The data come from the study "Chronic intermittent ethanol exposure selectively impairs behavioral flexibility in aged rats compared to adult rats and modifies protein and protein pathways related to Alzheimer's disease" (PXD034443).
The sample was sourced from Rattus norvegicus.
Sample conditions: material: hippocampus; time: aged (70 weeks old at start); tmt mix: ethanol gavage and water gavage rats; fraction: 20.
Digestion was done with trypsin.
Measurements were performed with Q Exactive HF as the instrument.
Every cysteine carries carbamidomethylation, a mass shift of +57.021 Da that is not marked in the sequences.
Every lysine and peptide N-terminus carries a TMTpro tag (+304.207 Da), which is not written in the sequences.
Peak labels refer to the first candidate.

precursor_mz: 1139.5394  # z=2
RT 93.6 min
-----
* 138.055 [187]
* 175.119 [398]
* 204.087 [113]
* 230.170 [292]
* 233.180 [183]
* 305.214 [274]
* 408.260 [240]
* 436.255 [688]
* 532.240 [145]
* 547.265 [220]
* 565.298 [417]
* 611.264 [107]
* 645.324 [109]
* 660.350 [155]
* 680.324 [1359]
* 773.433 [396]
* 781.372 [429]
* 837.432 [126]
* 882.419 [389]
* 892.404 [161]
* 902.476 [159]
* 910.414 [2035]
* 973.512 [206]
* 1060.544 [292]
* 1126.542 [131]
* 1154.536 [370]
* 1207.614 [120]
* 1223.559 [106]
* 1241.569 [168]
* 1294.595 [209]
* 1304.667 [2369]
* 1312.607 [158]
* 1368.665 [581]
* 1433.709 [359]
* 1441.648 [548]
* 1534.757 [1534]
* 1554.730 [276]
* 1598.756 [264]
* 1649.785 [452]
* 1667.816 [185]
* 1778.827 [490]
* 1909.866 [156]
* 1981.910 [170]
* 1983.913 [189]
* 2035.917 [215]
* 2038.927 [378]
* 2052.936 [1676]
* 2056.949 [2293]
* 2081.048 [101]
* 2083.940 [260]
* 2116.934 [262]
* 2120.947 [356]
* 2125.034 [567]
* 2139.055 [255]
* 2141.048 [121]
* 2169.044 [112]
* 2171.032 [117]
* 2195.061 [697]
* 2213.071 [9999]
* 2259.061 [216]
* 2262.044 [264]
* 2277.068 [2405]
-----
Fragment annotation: 175.119 y1, 611.264 y5, 837.432 y7, 1368.665 y12, 1598.756 y14, 436.255 b1, 565.298 b2, 680.324 b3, 781.372 b4, 910.414 b5, 1154.536 b7, 1241.569 b8, 1312.607 b9, 1441.648 b10, 1554.730 b11, 1667.816 b12, 547.265 y5-CH4SO, 660.350 y6-CH4SO, 773.433 y7-CH4SO, 902.476 y8-CH4SO, 973.512 y9-CH4SO, 1060.544 y10-CH4SO, 1207.614 y11-CH4SO, 1304.667 y12-CH4SO, 1433.709 y13-CH4SO, 1534.757 y14-CH4SO, 1649.785 y15-CH4SO, 1778.827 y16-CH4SO, 892.404 b5-H2O, 1223.559 b8-H2O, 1294.595 b9-H2O, 408.260 a1, 882.419 a5, 1126.542 a7, 532.240 int. PFSAE, 645.324 int. PFSAEL, 305.214 tag ion
Proposed peptide: MEDTEPFSAELLSAM(ox)MR
Certainty: toss-up
Other candidates: MEDTEPFSAELLSAMM(ox)R, toss-up
Protein: Guanine nucleotide-binding protein G(o) subunit alpha (Gnao1, P59215)
Measured neutral mass: 2277.064 Da